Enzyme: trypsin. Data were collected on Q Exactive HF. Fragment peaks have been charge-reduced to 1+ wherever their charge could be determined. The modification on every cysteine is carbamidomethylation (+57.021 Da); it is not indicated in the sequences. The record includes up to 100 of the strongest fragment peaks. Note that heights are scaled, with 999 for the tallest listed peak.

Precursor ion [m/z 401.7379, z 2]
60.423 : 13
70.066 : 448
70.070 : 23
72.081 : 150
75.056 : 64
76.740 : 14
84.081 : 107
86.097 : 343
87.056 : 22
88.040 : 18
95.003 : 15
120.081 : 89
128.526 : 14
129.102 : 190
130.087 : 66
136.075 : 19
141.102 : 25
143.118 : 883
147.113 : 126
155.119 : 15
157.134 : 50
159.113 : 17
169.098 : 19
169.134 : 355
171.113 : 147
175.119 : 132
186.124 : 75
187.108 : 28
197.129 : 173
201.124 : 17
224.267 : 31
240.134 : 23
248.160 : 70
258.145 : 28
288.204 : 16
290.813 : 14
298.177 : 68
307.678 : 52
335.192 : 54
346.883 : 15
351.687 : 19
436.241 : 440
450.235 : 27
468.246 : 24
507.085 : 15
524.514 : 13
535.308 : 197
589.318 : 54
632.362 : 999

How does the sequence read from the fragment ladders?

Precursor (2+) at m/z 401.7379: neutral mass 801.461 Da.

Here is the y series, read from the C-terminus and starting from water plus a proton (19.018):
y1 147.113: +128.095 = K
y2 248.160: +101.047 = T
y3 335.192: +87.032 = S
y4 436.241: +101.049 = T
y5 535.308: +99.067 = V
y6 632.362: +97.054 = P
From the final y ion to the full peptide (MH+): 170.11 = a gap that may be A + V, or G + L/I (this step gives no order)

That gives <170.11>PVTSTK; these steps do not settle the rest.

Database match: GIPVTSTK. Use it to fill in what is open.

- GI: calculated 170.106, observed 170.11
Whole peptide: calculated 801.460 Da, measured 801.461.

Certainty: near certain
Marked peaks: 70.066: Imm-P, 72.081: Imm-V, 84.081: Imm-K-NH3, 86.097: Imm-L/I, 129.102: y(1)-H2O, 130.087: y(1)-NH3, 143.118: a(2), 147.113: y(1), 169.134: internal PV-CO, 171.113: b(2), 197.129: internal PV, 201.124: internal VT, 248.160: y(2), 298.177: internal PVT, 307.678: y(6)-H2O++, 335.192: y(3), 436.241: y(4), 535.308: y(5), 632.362: y(6)